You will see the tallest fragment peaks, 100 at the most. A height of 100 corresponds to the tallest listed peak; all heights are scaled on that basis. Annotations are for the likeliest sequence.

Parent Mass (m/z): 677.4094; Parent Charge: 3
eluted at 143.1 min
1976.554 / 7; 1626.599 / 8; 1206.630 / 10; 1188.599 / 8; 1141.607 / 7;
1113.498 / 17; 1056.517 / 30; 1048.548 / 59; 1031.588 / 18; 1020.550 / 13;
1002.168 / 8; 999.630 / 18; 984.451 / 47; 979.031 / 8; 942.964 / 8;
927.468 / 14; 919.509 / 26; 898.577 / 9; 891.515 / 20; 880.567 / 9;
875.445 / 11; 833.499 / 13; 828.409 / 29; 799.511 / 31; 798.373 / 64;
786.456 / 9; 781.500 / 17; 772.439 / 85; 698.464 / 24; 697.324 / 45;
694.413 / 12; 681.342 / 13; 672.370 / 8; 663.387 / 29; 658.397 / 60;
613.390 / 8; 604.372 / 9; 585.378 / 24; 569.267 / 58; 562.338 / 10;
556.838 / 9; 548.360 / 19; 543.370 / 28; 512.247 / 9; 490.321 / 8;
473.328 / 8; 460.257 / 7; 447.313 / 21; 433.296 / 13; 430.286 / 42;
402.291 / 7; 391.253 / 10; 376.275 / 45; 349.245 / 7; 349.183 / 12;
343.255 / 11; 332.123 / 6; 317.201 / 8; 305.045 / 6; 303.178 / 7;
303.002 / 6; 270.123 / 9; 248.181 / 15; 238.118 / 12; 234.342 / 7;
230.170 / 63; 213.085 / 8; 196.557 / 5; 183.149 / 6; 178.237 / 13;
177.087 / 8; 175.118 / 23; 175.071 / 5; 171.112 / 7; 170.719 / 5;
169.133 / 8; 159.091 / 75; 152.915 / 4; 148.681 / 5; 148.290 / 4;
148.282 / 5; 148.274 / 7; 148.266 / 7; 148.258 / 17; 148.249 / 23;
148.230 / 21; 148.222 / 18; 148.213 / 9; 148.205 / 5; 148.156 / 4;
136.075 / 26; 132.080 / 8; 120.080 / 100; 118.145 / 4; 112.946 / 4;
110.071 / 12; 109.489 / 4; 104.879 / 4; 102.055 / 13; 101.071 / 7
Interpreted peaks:
376.275  y1 +K[TMT6plex]
447.313  y2 +A
548.360  y3 +T
663.387  y4 +D
833.499  y6 +GI
1031.588  y8 +PT
343.255  b1 +[TMT6plex]-I
585.378  b3 +LE
698.464  b4 +I
799.511  b5 +T
898.577  b6 +V
999.630  b7 +T
430.286  y2-NH3
781.500  b5-H2O
880.567  b6-H2O
102.055  imm(E)
230.170  intact tag
Best match: [TMT6plex]-ILEITVTPTGIDTAK[TMT6plex] [99%]
Theoretical neutral mass: 2029.2077 Da
Mass error: -0.6 ppm
Share of listed intensity explained: 23%
Bonds covered: 11 of 14
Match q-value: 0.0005
Protein match: Probable ATP-dependent RNA helicase DDX52 (DDX52, A0ABI8AAA5)
Stretches of unproven order: L2-E3, P8-T9, G10-I11

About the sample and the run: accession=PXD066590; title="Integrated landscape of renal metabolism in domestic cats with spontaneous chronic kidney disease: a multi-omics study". Sample origin: Felis catus. The sample: material: kidney cortex. Digestion enzyme: trypsin. What were the spectra measured on? Orbitrap Fusion Lumos.